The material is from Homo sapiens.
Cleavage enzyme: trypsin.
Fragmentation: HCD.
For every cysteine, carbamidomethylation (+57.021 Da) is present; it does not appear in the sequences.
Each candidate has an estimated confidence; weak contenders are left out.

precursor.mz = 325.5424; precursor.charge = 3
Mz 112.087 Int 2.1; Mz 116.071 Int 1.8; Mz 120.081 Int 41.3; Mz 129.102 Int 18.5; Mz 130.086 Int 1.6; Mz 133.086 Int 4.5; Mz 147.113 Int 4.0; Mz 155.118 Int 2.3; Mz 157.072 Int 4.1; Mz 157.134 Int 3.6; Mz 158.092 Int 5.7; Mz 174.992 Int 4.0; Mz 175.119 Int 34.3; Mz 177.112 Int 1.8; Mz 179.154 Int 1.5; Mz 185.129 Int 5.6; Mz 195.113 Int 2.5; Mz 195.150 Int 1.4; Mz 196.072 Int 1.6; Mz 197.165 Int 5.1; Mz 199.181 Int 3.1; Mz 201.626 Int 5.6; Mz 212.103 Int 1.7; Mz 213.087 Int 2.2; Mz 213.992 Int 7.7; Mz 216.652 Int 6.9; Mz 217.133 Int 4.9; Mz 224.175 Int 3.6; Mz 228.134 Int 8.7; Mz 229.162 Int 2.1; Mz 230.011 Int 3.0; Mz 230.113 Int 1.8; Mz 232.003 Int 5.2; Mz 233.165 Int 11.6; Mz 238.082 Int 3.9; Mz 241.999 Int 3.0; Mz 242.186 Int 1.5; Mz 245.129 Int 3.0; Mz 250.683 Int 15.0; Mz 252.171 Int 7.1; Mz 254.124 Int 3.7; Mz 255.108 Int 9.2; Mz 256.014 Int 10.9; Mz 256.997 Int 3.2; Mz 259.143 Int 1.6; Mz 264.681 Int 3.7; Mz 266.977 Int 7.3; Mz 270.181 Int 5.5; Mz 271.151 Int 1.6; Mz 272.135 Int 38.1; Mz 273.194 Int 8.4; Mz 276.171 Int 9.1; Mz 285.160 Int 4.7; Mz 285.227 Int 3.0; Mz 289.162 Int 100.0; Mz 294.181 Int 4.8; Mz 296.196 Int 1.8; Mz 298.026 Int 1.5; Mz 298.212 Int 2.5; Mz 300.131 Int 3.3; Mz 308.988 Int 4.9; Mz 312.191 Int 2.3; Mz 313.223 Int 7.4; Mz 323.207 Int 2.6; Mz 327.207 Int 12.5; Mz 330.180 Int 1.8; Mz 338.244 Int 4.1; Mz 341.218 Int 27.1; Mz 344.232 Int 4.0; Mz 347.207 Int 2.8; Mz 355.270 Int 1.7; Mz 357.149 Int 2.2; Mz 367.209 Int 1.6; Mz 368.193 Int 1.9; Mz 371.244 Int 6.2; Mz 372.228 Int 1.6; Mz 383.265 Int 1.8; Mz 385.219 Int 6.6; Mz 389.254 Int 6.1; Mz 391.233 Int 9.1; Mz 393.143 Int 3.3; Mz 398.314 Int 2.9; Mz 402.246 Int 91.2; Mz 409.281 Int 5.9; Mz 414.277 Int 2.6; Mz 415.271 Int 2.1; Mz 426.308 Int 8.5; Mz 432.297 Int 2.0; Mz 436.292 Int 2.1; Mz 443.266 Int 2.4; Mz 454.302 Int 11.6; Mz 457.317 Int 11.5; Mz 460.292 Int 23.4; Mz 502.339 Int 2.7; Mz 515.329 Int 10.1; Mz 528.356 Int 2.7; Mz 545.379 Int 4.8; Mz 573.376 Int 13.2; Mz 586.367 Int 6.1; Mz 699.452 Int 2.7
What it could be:
1) FKLALINR, 0.99
Elemental formula: C46H79N13O10
Calculated mass: 973.6073 Da
Precursor error: -2.0 ppm
Intensity explained: 61%
Protein's organism: Homo sapiens
What each peak is:
112.087	immonium R-NH3
120.081	immonium F
157.134	int(LA-CO)
158.092	y1-NH3
175.119	y1
185.129	int(LA)
201.626	y3^2
228.134	int(IN)
242.186	int(KL)
259.143	b2-NH3
271.151	y2-H2O
272.135	y2-NH3
276.171	b2
289.162	y2
298.212	int(LAL)
313.223	int(KLA)
341.218	int(LIN)
371.244	b3-H2O
372.228	b3-NH3
385.219	y3-NH3
389.254	b3
402.246	y3
414.277	y7^2
426.308	int(KLAL)
432.297	a4
443.266	b4-NH3
460.292	b4
515.329	y4
545.379	a5
573.376	b5
586.367	y5
699.452	y6